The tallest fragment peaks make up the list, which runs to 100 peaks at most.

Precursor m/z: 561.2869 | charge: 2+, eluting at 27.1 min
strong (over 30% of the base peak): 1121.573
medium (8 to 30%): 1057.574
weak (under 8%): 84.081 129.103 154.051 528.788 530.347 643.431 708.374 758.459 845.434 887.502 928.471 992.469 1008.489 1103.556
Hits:
* SM[Oxidation]EDLNKRL (90%)
Formula: C45H80N14O17S | Precursor mass error: +4.1 ppm | Explained intensity: 10% | Bond coverage: 4 of 8 | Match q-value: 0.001 | Protein: Cyclin-dependent kinase 17 (CDK17, Q00537) | Residues: 137-145 | Taxon: Homo sapiens
Peaks accounted for: 887.502 -> y7, 84.081 -> imm. K-17, 643.431 -> y5, 758.459 -> y6, 530.347 -> y4

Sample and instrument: The sample derives from Homo sapiens. Enzyme field: none; sample not digested. The instrument used was Orbitrap Fusion.